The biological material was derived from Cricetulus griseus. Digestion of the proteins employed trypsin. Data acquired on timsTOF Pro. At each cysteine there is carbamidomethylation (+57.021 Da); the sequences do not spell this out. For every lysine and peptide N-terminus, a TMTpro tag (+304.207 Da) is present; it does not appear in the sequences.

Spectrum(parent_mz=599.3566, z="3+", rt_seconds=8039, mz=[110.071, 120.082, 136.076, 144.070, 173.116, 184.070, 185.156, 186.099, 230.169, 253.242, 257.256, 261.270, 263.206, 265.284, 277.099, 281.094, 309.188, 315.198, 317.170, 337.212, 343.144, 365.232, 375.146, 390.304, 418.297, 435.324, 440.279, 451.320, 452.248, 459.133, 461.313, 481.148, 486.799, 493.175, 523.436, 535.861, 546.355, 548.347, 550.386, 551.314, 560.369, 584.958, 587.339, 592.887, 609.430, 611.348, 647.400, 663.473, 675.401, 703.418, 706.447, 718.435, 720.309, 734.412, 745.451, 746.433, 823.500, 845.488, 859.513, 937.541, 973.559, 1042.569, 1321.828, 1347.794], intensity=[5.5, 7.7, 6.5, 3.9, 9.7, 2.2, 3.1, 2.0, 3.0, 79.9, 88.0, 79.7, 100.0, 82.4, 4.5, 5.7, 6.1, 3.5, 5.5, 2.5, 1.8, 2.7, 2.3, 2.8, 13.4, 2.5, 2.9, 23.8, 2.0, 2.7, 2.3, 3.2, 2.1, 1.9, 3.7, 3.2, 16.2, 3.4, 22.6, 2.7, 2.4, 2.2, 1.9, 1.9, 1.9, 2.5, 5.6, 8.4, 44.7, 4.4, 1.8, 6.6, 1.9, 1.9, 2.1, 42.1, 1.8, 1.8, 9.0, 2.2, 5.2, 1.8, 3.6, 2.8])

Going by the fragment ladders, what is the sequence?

Taking the precursor at m/z 599.3566 with its charge of 3+, we get a neutral mass of 1795.048 Da.

Start at 19.018 (water plus a proton) and follow the y series from the C-terminus:
y1 451.320: +432.302 = K(+304.21)
y2 550.386: +99.066 = V
y3 663.473: +113.087 = L/I
y4 823.500: +160.027 = C(+57.02)
y5 937.541: +114.041 = N
Beyond the last y ion, up to the whole peptide (MH+): 858.51 = an unread stretch

b ions, from the N-terminus, starting at a proton (1.007):
b1 418.297: +417.290 = L/I with the terminal +304.21
b2 546.355: +128.058 = Q
b3 675.401: +129.046 = E
b4 746.433: +71.032 = A
b5 859.513: +113.080 = L/I
b6 973.559: +114.046 = N

matched_peptide = IQEALNCLVK; calculated_mass = 1795.052 Da. The ladders do not distinguish L from I.

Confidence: 99%
Marked peaks: y1 (451.320); y2 (550.386); y3 (663.473); y4 (823.500); y5 (937.541); b1 (418.297); b2 (546.355); b3 (675.401); b4 (746.433); b5 (859.513); b6 (973.559); a1 (390.304); a3 (647.400); a4 (718.435)